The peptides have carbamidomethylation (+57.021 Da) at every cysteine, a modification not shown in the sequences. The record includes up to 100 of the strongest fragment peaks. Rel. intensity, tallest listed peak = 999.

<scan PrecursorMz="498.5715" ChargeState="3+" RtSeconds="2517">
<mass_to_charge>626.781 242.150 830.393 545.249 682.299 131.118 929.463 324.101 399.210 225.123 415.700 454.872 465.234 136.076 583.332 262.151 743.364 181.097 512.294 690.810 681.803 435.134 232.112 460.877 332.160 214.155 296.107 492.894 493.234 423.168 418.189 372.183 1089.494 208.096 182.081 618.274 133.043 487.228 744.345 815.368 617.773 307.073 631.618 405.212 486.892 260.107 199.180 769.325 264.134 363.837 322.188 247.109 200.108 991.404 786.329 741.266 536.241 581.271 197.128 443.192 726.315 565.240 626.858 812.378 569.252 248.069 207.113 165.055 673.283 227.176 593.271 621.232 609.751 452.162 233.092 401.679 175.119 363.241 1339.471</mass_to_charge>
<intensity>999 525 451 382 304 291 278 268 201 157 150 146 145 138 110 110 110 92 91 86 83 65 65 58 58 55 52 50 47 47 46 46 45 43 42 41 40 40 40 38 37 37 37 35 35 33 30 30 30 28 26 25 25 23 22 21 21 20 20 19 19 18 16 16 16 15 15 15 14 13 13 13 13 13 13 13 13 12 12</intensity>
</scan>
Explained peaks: 626.781 y10++; 242.150 b2; 830.393 y7; 545.249 y9++; 682.299 y11-NH3++; 929.463 y8; 324.101 YC internal; 399.210 y3; 225.123 b2-NH3; 415.700 y7++; 465.234 y8++; 136.076 Y immonium; 583.332 y5; 262.151 y2; 743.364 y6; 512.294 y4; 690.810 y11++; 681.803 y11-H2O++; 232.112 CV-CO internal; 460.877 y11+++; 214.155 a2; 296.107 YC-CO internal; 492.894 precursor-NH3+++; 423.168 YCV internal; 418.189 y10+++; 372.183 y6++; 1089.494 y9; 618.274 y10-NH3++; 133.043 C(cam) immonium; 617.773 y10-H2O++; 405.212 b3; 260.107 CV internal; 363.837 y9+++; 322.188 AIH internal; 200.108 y3++; 536.241 y9-H2O++; 565.240 b4; 812.378 y7-H2O; 248.069 SC internal; 452.162 QYC internal; 175.119 y1
Suggested sequence: LQYCVSCAIHSR
Estimated probability: 0.99
Precursor mass error: +0.8 ppm; Share of listed intensity explained: 79%; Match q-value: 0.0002; Neutral mass: 1492.693 Da; Order not fixed by the main ion series: none

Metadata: The sample was prepared from Schizosaccharomyces pombe. The peptides come from proteins digested with trypsin. Instrument used: LTQ Orbitrap Elite. Fragmentation used: HCD.